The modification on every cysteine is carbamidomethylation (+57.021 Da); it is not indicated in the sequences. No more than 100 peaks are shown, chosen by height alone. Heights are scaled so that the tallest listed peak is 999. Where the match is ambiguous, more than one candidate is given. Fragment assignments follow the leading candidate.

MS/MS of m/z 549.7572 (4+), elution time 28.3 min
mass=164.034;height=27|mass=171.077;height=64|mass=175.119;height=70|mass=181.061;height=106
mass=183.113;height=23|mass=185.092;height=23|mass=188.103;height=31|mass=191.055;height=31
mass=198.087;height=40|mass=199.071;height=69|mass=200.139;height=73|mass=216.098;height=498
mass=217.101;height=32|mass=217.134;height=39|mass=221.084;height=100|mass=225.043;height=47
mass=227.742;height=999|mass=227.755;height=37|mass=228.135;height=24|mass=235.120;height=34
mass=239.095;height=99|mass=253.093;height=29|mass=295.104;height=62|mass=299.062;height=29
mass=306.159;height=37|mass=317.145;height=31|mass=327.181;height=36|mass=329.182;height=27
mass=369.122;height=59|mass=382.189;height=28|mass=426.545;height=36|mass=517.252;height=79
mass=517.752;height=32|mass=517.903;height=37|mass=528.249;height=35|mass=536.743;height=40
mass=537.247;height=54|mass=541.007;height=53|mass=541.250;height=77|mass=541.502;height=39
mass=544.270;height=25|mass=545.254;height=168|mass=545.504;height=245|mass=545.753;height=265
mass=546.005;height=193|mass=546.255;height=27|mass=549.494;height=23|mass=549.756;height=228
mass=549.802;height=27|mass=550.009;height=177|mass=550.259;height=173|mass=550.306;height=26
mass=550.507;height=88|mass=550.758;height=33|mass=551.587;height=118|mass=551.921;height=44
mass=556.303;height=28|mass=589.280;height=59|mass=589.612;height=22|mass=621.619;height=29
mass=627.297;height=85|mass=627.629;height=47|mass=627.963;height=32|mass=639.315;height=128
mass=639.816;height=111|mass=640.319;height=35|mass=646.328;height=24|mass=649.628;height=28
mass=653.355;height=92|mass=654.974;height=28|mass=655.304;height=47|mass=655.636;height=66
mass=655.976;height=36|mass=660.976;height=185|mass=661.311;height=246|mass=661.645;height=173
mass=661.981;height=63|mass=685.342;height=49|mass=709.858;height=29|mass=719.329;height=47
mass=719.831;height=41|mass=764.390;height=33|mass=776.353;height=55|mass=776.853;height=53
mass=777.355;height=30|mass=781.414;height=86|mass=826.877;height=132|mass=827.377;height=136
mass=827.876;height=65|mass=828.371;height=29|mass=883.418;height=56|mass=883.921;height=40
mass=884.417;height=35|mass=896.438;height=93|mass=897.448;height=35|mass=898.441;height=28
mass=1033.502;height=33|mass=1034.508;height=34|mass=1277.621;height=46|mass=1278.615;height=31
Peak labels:
175.119 y1 +R
306.159 y2 +M
556.303 y4 +HL
653.355 y5 +P
327.181 y5^2
781.414 y6 +Q
896.438 y7 +D
1033.502 y8 +H
517.252 y8^2
1277.621 y10 +PF
639.315 y10^2
426.545 y10^3
719.329 y11^2 +C
776.353 y12^2 +N
517.903 y12^3
826.877 y13^2 +T
551.587 y13^3
883.418 y14^2 +L
589.280 y14^3
627.297 y15^3 +N
660.976 y16^3 +T
216.098 b2 +SQ
317.145 b3 +T
544.270 b5 +NL
764.390 y6-NH3
198.087 b2-H2O
199.071 b2-NH3
188.103 a2
545.254 precursor-H2O^4
545.504 precursor-NH3^4
549.756 precursor^4
200.139 internal-NL-CO
228.135 internal-NL
235.120 internal-PH
253.093 internal-HD
329.182 internal-TNL
382.189 internal-PFH
217.101 b2 iso1
517.752 y8^2 iso1
545.753 precursor-NH3^4 iso1
546.005 precursor-NH3^4 iso2
546.255 precursor-NH3^4 iso3
550.009 precursor^4 iso1
550.259 precursor^4 iso2
550.507 precursor^4 iso3
551.921 y13^3 iso1
589.612 y14^3 iso1
627.629 y15^3 iso1
627.963 y15^3 iso2
639.816 y10^2 iso1
640.319 y10^2 iso2
661.311 y16^3 iso1
661.645 y16^3 iso2
661.981 y16^3 iso3
719.831 y11^2 iso1
776.853 y12^2 iso1
777.355 y12^2 iso2
827.377 y13^2 iso1
827.876 y13^2 iso2
828.371 y13^2 iso3
883.921 y14^2 iso1
884.417 y14^2 iso2
897.448 y7 iso1
1034.508 y8 iso1
1278.615 y10 iso1
Call: SQTNLTNCPFHDQPHLMR (prob. 99%)
PTMs: only the fixed ones
Molecular formula: C92H142N30O29S2
Calculated monoisotopic mass: 2195.0000 Da
Precursor error: -0.2 ppm
Share of listed intensity explained: 68%
Bonds covered: 14 of 17
Measured neutral mass: 2195.000 Da

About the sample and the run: Proteolysis: trypsin. The fragmentation method was HCD.